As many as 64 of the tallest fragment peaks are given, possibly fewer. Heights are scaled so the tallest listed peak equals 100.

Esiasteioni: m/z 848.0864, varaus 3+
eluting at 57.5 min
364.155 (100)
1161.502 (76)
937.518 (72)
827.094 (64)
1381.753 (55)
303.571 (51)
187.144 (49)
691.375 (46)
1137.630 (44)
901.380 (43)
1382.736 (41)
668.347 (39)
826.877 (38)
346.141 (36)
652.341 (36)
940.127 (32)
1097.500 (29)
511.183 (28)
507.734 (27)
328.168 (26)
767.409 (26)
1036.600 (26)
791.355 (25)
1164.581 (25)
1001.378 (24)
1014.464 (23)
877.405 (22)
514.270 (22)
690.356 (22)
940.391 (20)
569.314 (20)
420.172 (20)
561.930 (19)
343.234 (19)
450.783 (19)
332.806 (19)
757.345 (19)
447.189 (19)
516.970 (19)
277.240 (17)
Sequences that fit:
- RPEM[Oxidation]GDQALM[Oxidation]PFTVAVVHEVQR (prob. 0.90)
Chemical formula: C109H176N32O34S2 | Precursor mass error: -3.7 ppm | Explained intensity: 40% | Bonds covered: 8 of 21 | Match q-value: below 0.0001 | Precursor neutral mass: 2541.237 Da
Peak identities: b9++ (507.734), y4-NH3+ (514.270), y10++ (569.314), y5+ (668.347), y12++ (691.375), y6+ (767.409), b8+ (901.380), y8+ (937.518), b9+ (1014.464), y9+ (1036.600), b10-CH4SO+ (1097.500), y10+ (1137.630), b10+ (1161.502), y12+ (1381.753)

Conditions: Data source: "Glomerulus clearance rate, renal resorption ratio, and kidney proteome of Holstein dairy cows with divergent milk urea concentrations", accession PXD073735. The biological material was derived from Bos taurus. Experimental condition: strain: German Holstein; material: kidney cortex and medulla; medium: total mixed ration, 15% crude protein. The proteins had been digested by trypsin. Acquisition was done on Q Exactive HF.